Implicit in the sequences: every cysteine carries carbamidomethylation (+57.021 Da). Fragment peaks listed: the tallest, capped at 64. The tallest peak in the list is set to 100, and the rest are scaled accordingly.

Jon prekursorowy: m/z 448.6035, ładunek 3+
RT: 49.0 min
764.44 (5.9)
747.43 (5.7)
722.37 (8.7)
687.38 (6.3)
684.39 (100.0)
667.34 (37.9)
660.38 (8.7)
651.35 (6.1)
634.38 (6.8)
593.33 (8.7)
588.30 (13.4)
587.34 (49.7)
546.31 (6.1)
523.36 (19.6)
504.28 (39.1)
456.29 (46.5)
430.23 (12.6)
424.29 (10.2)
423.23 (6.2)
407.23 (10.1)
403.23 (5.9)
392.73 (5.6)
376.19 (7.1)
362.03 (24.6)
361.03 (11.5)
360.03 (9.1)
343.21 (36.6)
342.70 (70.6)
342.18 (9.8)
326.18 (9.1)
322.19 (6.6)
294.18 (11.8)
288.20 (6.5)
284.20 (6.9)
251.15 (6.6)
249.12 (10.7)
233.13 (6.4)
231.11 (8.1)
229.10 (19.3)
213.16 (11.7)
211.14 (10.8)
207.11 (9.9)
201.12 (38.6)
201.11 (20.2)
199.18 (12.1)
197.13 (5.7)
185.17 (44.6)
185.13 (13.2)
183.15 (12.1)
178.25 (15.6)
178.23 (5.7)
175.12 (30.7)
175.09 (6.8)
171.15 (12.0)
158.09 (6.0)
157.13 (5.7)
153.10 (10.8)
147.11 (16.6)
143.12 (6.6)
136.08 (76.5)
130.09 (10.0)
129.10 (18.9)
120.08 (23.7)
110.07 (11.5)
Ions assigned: immonium F at 120.08; y1-18 at 129.10; y1-17 at 130.09; y1 at 147.11; y2 at 294.18; y3 at 423.23; b4 at 424.29; y4-18 at 504.28; b5 at 523.36; y5 at 593.33; y6 at 722.37
Best hit: KPVVVVEAVEFK - high
Modifications: none
Chemical formula: C64H106N14O17
Share of listed intensity explained: 16%
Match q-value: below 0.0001
Precursor neutral mass: 1342.789 Da
Likely interfering peptide: VIPMLPAR (2+), giving y1 at 175.12; b2 at 213.16; y3 at 343.21; y4 at 456.29; y5 at 587.34; y6 at 684.39

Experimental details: Species: Moorella thermoacetica ATCC 39073. Recorded for this sample: strain: ATCC 39073. Protein digestion was performed with trypsin. MS/MS on Orbitrap Fusion Lumos, fragmentation by HCD.